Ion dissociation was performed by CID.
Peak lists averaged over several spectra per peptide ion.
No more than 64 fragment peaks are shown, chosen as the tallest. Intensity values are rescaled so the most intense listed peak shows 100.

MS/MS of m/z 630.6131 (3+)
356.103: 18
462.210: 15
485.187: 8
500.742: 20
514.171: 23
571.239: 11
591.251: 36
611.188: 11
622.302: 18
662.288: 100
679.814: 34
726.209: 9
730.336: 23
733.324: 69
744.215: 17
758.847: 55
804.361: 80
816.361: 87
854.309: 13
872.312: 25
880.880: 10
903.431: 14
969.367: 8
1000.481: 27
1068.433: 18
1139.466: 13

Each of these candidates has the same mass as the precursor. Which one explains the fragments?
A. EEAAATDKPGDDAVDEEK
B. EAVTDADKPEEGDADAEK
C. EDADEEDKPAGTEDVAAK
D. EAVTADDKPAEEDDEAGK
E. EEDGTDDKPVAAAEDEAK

Candidate E, EEDGTDDKPVAAAEDEAK.

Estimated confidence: 0.99
Labelled peaks: 356.103 is b3-H2O+, 462.210 is y4+, 485.187 is b9-H2O++, 500.742 is y10++, 514.171 is b5-H2O+, 591.251 is y5+, 622.302 is y12++, 662.288 is y6+, 679.814 is y13++, 730.336 is y14++, 733.324 is y7+, 744.215 is b7-H2O+, 758.847 is y15++, 804.361 is y8+, 816.361 is y16++, 872.312 is b8-H2O+, 880.880 is y17++, 903.431 is y9+, 969.367 is b9-H2O+, 1000.481 is y10+, 1068.433 is b10-H2O+, 1139.466 is b11-H2O+